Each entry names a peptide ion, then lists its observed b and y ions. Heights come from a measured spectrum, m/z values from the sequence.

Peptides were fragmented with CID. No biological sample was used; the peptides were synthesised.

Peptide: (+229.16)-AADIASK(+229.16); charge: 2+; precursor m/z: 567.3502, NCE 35
m/z: 833.493 | I: 0.18 = y(6)
m/z: 762.456 | I: 0.17 = y(5)
m/z: 758.425 | I: 0.10 = b(6)
m/z: 671.393 | I: 0.13 = b(5)
m/z: 647.429 | I: 0.86 = y(4)
m/z: 600.355 | I: 0.16 = b(4)
m/z: 534.345 | I: 0.28 = y(3)
m/z: 487.271 | I: 1.00 = b(3)
m/z: 463.308 | I: 0.20 = y(2)
m/z: 376.276 | I: 0.20 = y(1)
m/z: 372.244 | I: 0.10 = b(2)
m/z: 301.207 | I: 0.14 = b(1)

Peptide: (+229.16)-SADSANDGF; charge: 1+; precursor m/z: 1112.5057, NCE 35
m/z: 947.427 | I: 0.08 = b(8)
m/z: 890.405 | I: 1.00 = b(7)
m/z: 775.378 | I: 0.08 = b(6)
m/z: 661.335 | I: 0.07 = b(5)
m/z: 590.298 | I: 0.05 = b(4)
m/z: 503.266 | I: 0.27 = b(3)
m/z: 388.239 | I: 0.02 = b(2)

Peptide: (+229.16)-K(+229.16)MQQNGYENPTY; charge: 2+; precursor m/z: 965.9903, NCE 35
m/z: 1551.799 | I: 0.17 = b(9)
m/z: 1437.756 | I: 0.13 = b(8)
m/z: 1308.714 | I: 0.06 = b(7)
m/z: 1145.650 | I: 0.02 = b(6)
m/z: 1088.629 | I: 0.06 = b(5)
m/z: 974.586 | I: 0.03 = b(4)
m/z: 875.453 | I: 0.35 = b(11)^2
m/z: 846.527 | I: 0.04 = b(3)
m/z: 843.352 | I: 0.01 = y(7)
m/z: 824.930 | I: 0.11 = b(10)^2
m/z: 786.330 | I: 0.01 = y(6)
m/z: 776.403 | I: 1.00 = b(9)^2
m/z: 719.382 | I: 0.25 = b(8)^2
m/z: 718.469 | I: 0.05 = b(2)
m/z: 654.860 | I: 0.12 = b(7)^2
m/z: 623.267 | I: 0.02 = y(5)
m/z: 587.428 | I: 0.04 = b(1)
m/z: 573.329 | I: 0.04 = b(6)^2
m/z: 494.225 | I: 0.02 = y(4)
m/z: 380.182 | I: 0.05 = y(3)

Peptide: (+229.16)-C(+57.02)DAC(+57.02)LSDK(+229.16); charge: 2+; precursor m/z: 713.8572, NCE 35
m/z: 1051.439 | I: 1.00 = b(7)
m/z: 1037.513 | I: 0.18 = y(7)
m/z: 936.412 | I: 0.07 = b(6)
m/z: 922.487 | I: 0.69 = y(6)
m/z: 851.449 | I: 0.16 = y(5)
m/z: 849.380 | I: 0.14 = b(5)
m/z: 736.296 | I: 0.15 = b(4)
m/z: 691.419 | I: 0.26 = y(4)
m/z: 578.335 | I: 0.22 = y(3)
m/z: 576.265 | I: 0.16 = b(3)
m/z: 505.228 | I: 0.81 = b(2)
m/z: 491.303 | I: 0.09 = y(2)
m/z: 461.747 | I: 0.01 = y(6)^2
m/z: 390.201 | I: 0.13 = b(1)
m/z: 376.276 | I: 0.85 = y(1)

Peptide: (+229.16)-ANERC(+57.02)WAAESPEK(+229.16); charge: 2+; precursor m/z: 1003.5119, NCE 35
m/z: 1705.817 | I: 0.03 = y(12)
m/z: 1630.748 | I: 0.30 = b(12)
m/z: 1501.706 | I: 0.02 = b(11)
m/z: 1462.731 | I: 0.15 = y(10)
m/z: 1404.653 | I: 0.33 = b(10)
m/z: 1317.621 | I: 0.81 = b(9)
m/z: 1306.630 | I: 0.15 = y(9)
m/z: 1188.578 | I: 0.18 = b(8)
m/z: 1146.599 | I: 0.12 = y(8)
m/z: 1117.541 | I: 0.22 = b(7)
m/z: 1046.504 | I: 0.08 = b(6)
m/z: 960.520 | I: 0.23 = y(7)
m/z: 889.483 | I: 0.27 = y(6)
m/z: 860.425 | I: 0.03 = b(5)
m/z: 853.412 | I: 0.09 = y(12)^2
m/z: 818.446 | I: 0.13 = y(5)
m/z: 815.878 | I: 0.28 = b(12)^2
m/z: 796.390 | I: 0.10 = y(11)^2
m/z: 751.356 | I: 0.03 = b(11)^2
m/z: 731.869 | I: 0.29 = y(10)^2
m/z: 702.830 | I: 0.07 = b(10)^2
m/z: 700.394 | I: 0.12 = b(4)
m/z: 689.403 | I: 1.00 = y(4)
m/z: 659.314 | I: 0.16 = b(9)^2
m/z: 602.371 | I: 0.59 = y(3)
m/z: 559.274 | I: 0.02 = b(7)^2
m/z: 544.293 | I: 0.12 = b(3)
m/z: 505.318 | I: 0.05 = y(2)
m/z: 445.245 | I: 0.01 = y(6)^2
m/z: 415.250 | I: 0.05 = b(2)
m/z: 376.276 | I: 0.45 = y(1)

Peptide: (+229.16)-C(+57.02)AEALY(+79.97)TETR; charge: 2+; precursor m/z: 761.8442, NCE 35
m/z: 1348.569 | I: 0.19 = b(9)
m/z: 1247.522 | I: 0.68 = b(8)
m/z: 1133.487 | I: 0.45 = y(9)
m/z: 1118.479 | I: 0.10 = b(7)
m/z: 1062.450 | I: 0.15 = y(8)
m/z: 1017.431 | I: 0.35 = b(6)
m/z: 933.408 | I: 0.82 = y(7)
m/z: 862.371 | I: 0.21 = y(6)
m/z: 774.402 | I: 0.43 = b(5)
m/z: 749.287 | I: 0.39 = y(5)
m/z: 661.318 | I: 0.49 = b(4)
m/z: 590.281 | I: 1.00 = b(3)
m/z: 567.247 | I: 0.01 = y(9)^2
m/z: 531.729 | I: 0.09 = y(8)^2
m/z: 506.257 | I: 0.10 = y(4)
m/z: 461.238 | I: 0.17 = b(2)
m/z: 431.689 | I: 0.01 = y(6)^2
m/z: 405.209 | I: 0.03 = y(3)
m/z: 390.201 | I: 0.39 = b(1)
m/z: 375.147 | I: 0.05 = y(5)^2
m/z: 276.167 | I: 0.60 = y(2)

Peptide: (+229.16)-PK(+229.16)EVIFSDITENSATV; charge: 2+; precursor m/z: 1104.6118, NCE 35
m/z: 1832.021 | I: 0.01 = b(12)
m/z: 1717.978 | I: 0.09 = b(11)
m/z: 1588.935 | I: 0.09 = b(10)
m/z: 1487.887 | I: 0.23 = b(9)
m/z: 1374.803 | I: 0.24 = b(8)
m/z: 1296.632 | I: 0.01 = y(12)
m/z: 1259.776 | I: 0.09 = b(7)
m/z: 1183.548 | I: 0.02 = y(11)
m/z: 1172.744 | I: 0.20 = b(6)
m/z: 1046.072 | I: 0.96 = b(15)^2
m/z: 1025.676 | I: 0.39 = b(5)
m/z: 995.549 | I: 0.76 = b(14)^2
m/z: 960.030 | I: 0.96 = b(13)^2
m/z: 949.447 | I: 0.01 = y(9)
m/z: 941.504 | I: 0.01 = y(15)^2
m/z: 916.514 | I: 1.00 = b(12)^2
m/z: 912.592 | I: 0.18 = b(4)
m/z: 859.492 | I: 0.61 = b(11)^2
m/z: 834.420 | I: 0.04 = y(8)
m/z: 813.523 | I: 0.13 = b(3)
m/z: 794.971 | I: 0.12 = b(10)^2
m/z: 744.447 | I: 0.43 = b(9)^2
m/z: 721.336 | I: 0.04 = y(7)
m/z: 687.905 | I: 0.93 = b(8)^2
m/z: 684.481 | I: 0.04 = b(2)

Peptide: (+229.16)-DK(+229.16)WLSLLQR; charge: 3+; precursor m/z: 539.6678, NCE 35
m/z: 1201.734 | I: 0.02 = b(6)
m/z: 1001.618 | I: 0.01 = b(4)
m/z: 915.541 | I: 0.07 = y(7)
m/z: 729.462 | I: 0.29 = y(6)
m/z: 721.942 | I: 0.83 = b(8)^2
m/z: 702.455 | I: 0.01 = b(2)
m/z: 657.913 | I: 0.81 = b(7)^2
m/z: 636.903 | I: 0.74 = y(8)^2
m/z: 616.378 | I: 0.29 = y(5)
m/z: 601.371 | I: 1.00 = b(6)^2
m/z: 544.829 | I: 0.33 = b(5)^2
m/z: 529.346 | I: 0.07 = y(4)
m/z: 501.313 | I: 0.57 = b(4)^2
m/z: 444.771 | I: 0.27 = b(3)^2
m/z: 416.262 | I: 0.05 = y(3)
m/z: 351.731 | I: 0.20 = b(2)^2
m/z: 345.197 | I: 0.37 = b(1)
m/z: 303.178 | I: 0.02 = y(2)
m/z: 175.119 | I: 0.16 = y(1)

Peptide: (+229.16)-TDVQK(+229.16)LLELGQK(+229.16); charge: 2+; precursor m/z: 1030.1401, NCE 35
m/z: 1729.062 | I: 0.07 = y(11)
m/z: 1684.005 | I: 0.16 = b(11)
m/z: 1614.035 | I: 0.23 = y(10)
m/z: 1555.946 | I: 0.10 = b(10)
m/z: 1514.967 | I: 0.09 = y(9)
m/z: 1498.925 | I: 0.44 = b(9)
m/z: 1386.908 | I: 0.45 = y(8)
m/z: 1385.840 | I: 0.59 = b(8)
m/z: 1256.798 | I: 0.35 = b(7)
m/z: 1143.714 | I: 0.29 = b(6)
m/z: 916.567 | I: 0.29 = y(6)
m/z: 865.035 | I: 0.21 = y(11)^2
m/z: 842.506 | I: 0.09 = b(11)^2
m/z: 807.521 | I: 1.00 = y(10)^2
m/z: 803.482 | I: 0.30 = y(5)
m/z: 778.477 | I: 0.04 = b(10)^2
m/z: 757.987 | I: 0.12 = y(9)^2
m/z: 749.966 | I: 0.10 = b(9)^2
m/z: 693.958 | I: 0.03 = y(8)^2
m/z: 693.424 | I: 0.19 = b(8)^2
m/z: 674.440 | I: 0.55 = y(4)
m/z: 673.372 | I: 0.13 = b(4)
m/z: 628.903 | I: 0.04 = b(7)^2
m/z: 572.361 | I: 0.03 = b(6)^2
m/z: 561.356 | I: 0.46 = y(3)
m/z: 545.313 | I: 0.07 = b(3)
m/z: 515.329 | I: 0.02 = y(7)^2
m/z: 504.334 | I: 0.08 = y(2)
m/z: 446.245 | I: 0.25 = b(2)
m/z: 376.276 | I: 0.17 = y(1)
m/z: 331.218 | I: 0.02 = b(1)

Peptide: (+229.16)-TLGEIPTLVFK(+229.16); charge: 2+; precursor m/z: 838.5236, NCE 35
m/z: 1345.829 | I: 0.08 = y(10)
m/z: 1300.771 | I: 0.04 = b(10)
m/z: 1232.745 | I: 0.15 = y(9)
m/z: 1175.724 | I: 0.05 = y(8)
m/z: 1153.703 | I: 0.12 = b(9)
m/z: 1054.635 | I: 0.09 = b(8)
m/z: 1046.681 | I: 0.17 = y(7)
m/z: 941.551 | I: 0.03 = b(7)
m/z: 933.597 | I: 1.00 = y(6)
m/z: 743.450 | I: 0.70 = b(5)
m/z: 735.497 | I: 0.05 = y(4)
m/z: 630.366 | I: 0.70 = b(4)
m/z: 622.413 | I: 0.12 = y(3)
m/z: 523.844 | I: 0.05 = y(7)^2
m/z: 523.344 | I: 0.30 = y(2)
m/z: 501.323 | I: 0.07 = b(3)
m/z: 444.302 | I: 0.06 = b(2)
m/z: 376.276 | I: 0.10 = y(1)
m/z: 331.218 | I: 0.07 = b(1)

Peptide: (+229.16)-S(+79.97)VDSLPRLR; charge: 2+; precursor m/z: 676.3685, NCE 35
m/z: 1177.618 | I: 0.03 = b(8)
m/z: 1064.534 | I: 0.03 = b(7)
m/z: 955.568 | I: 0.08 = y(8)
m/z: 856.500 | I: 0.04 = y(7)
m/z: 811.380 | I: 0.01 = b(5)
m/z: 741.473 | I: 1.00 = y(6)
m/z: 654.441 | I: 0.17 = y(5)
m/z: 611.264 | I: 0.67 = b(3)
m/z: 589.313 | I: 0.04 = b(8)^2
m/z: 541.357 | I: 0.22 = y(4)
m/z: 532.771 | I: 0.15 = b(7)^2
m/z: 444.304 | I: 0.01 = y(3)
m/z: 397.169 | I: 0.05 = b(1)
m/z: 288.203 | I: 0.06 = y(2)

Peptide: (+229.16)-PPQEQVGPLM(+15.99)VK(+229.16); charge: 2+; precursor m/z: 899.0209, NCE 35
m/z: 1470.819 | I: 0.22 = y(11)
m/z: 1421.766 | I: 0.39 = b(11)
m/z: 1373.766 | I: 0.01 = y(10)
m/z: 1322.698 | I: 0.17 = b(10)
m/z: 1245.707 | I: 0.07 = y(9)
m/z: 1175.662 | I: 0.40 = b(9)
m/z: 1116.665 | I: 0.27 = y(8)
m/z: 1062.578 | I: 0.03 = b(8)
m/z: 988.606 | I: 0.25 = y(7)
m/z: 965.525 | I: 0.50 = b(7)
m/z: 908.504 | I: 0.78 = b(6)
m/z: 889.538 | I: 0.55 = y(6)
m/z: 832.516 | I: 0.33 = y(5)
m/z: 809.435 | I: 1.00 = b(5)
m/z: 735.913 | I: 0.02 = y(11)^2
m/z: 735.464 | I: 0.02 = y(4)
m/z: 687.387 | I: 0.02 = y(10)^2
m/z: 681.377 | I: 0.65 = b(4)
m/z: 623.357 | I: 0.03 = y(9)^2
m/z: 622.380 | I: 0.14 = y(3)
m/z: 558.836 | I: 0.37 = y(8)^2
m/z: 552.334 | I: 0.17 = b(3)
m/z: 475.344 | I: 0.34 = y(2)
m/z: 424.276 | I: 0.02 = b(2)
m/z: 376.276 | I: 0.66 = y(1)
m/z: 327.223 | I: 0.02 = b(1)

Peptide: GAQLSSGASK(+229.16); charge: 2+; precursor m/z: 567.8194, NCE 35
m/z: 878.514 | I: 0.14 = y(7)
m/z: 765.430 | I: 0.59 = y(6)
m/z: 759.363 | I: 0.30 = b(9)
m/z: 678.398 | I: 0.66 = y(5)
m/z: 672.331 | I: 0.43 = b(8)
m/z: 601.294 | I: 0.13 = b(7)
m/z: 591.366 | I: 0.73 = y(4)
m/z: 544.273 | I: 0.25 = b(6)
m/z: 539.309 | I: 0.02 = y(9)^2
m/z: 534.345 | I: 0.35 = y(3)
m/z: 503.790 | I: 0.16 = y(8)^2
m/z: 463.308 | I: 1.00 = y(2)
m/z: 457.241 | I: 0.28 = b(5)
m/z: 439.761 | I: 0.11 = y(7)^2
m/z: 376.276 | I: 0.62 = y(1)
m/z: 370.208 | I: 0.20 = b(4)
m/z: 257.124 | I: 0.17 = b(3)

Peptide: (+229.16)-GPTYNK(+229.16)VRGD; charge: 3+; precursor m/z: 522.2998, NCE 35
m/z: 1181.648 | I: 0.01 = y(8)
m/z: 917.537 | I: 0.01 = y(6)
m/z: 803.494 | I: 0.01 = y(5)
m/z: 762.398 | I: 0.03 = b(5)
m/z: 687.917 | I: 0.02 = b(8)^2
m/z: 648.355 | I: 0.20 = b(4)
m/z: 639.854 | I: 0.34 = y(9)^2
m/z: 609.866 | I: 0.38 = b(7)^2
m/z: 591.327 | I: 0.02 = y(8)^2
m/z: 560.332 | I: 0.83 = b(6)^2
m/z: 540.804 | I: 0.06 = y(7)^2
m/z: 485.292 | I: 0.21 = b(3)
m/z: 459.272 | I: 1.00 = y(6)^2
m/z: 446.236 | I: 0.06 = y(4)
m/z: 402.250 | I: 0.04 = y(5)^2
m/z: 384.244 | I: 0.01 = b(2)
m/z: 347.167 | I: 0.03 = y(3)
m/z: 287.192 | I: 0.09 = b(1)
m/z: 191.066 | I: 0.02 = y(2)